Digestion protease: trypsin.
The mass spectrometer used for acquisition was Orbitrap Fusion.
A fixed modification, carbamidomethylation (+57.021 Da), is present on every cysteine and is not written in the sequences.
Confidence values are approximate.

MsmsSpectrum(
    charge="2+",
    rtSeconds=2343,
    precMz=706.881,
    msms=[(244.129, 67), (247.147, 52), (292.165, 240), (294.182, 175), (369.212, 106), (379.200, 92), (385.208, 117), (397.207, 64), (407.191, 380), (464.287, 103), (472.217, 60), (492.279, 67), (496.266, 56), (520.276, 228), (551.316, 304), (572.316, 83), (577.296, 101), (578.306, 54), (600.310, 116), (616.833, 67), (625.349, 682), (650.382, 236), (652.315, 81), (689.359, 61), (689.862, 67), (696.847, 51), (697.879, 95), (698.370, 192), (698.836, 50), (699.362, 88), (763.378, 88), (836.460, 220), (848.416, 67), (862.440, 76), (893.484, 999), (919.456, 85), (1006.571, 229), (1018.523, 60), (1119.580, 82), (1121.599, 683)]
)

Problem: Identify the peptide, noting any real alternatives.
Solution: YKDIGWVSGIFK
P(correct): 0.99
Could also be: none

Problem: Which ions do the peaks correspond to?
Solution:
- 294.182: y2 +FK
- 464.287: y4 +GI
- 551.316: y5 +S
- 650.382: y6 +V
- 836.460: y7 +W
- 893.484: y8 +G
- 1006.571: y9 +I
- 1121.599: y10 +D
- 625.349: y11(2+) +K
- 292.165: b2 +YK
- 407.191: b3 +D
- 520.276: b4 +I
- 577.296: b5 +G
- 763.378: b6 +W
- 862.440: b7 +V
- 1119.580: b10 +SGI
- 616.833: y11-NH3(2+)
- 379.200: a3
- 492.279: a4
- 697.879: p-H2O(2+)
- 698.370: p-NH3(2+)
- 244.129: internal KD
- 472.217: internal DIGW

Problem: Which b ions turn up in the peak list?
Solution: b2, b3, b4, b5, b6, b7 and b10.